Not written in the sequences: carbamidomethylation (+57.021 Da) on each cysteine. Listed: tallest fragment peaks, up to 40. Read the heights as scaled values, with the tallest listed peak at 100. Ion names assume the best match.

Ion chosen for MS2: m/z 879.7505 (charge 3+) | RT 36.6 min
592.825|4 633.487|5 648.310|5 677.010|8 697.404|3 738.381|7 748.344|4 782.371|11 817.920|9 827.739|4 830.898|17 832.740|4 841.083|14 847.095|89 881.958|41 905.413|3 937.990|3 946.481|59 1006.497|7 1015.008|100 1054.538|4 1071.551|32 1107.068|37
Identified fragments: 697.404 y6, 1071.551 y10, 592.825 y11 2+ +L, 817.920 y15 2+, 881.958 y16 2+ +Q, 946.481 y17 2+ +E, 1015.008 y18 2+ +H, 1107.068 y20 2+ +AL, 738.381 y20 3+, 1054.538 y10-NH3, 1006.497 y18-NH3 2+, 648.310 b6-H3PO4, 905.413 b8-H3PO4, 847.095 precursor-H3PO4 3+
Putative IDs:
1. S(+79.97)QEALHEQSSYILSSAETPARPR (confidence 0.90)
Molecular formula: C108H174N33O42P; Calculated mass: 2636.2232 Da; Mass error: +2.5 ppm; Share of listed intensity explained: 85%; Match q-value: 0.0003; From protein: Ubiquitin carboxyl-terminal hydrolase 40 (USP40, Q9NVE5); Species: Homo sapiens; Measured neutral mass: 2636.230 Da

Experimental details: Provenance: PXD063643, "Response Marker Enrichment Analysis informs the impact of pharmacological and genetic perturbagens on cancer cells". The sample under study is from Homo sapiens. Sample conditions: strain: MV4-11; material: acute myeloid leukaemia cell line cells; health: acute myeloid leukaemia; extract: phosphopeptide enrichment (TiO2). Digested with trypsin. Mass spectrometer: Q Exactive.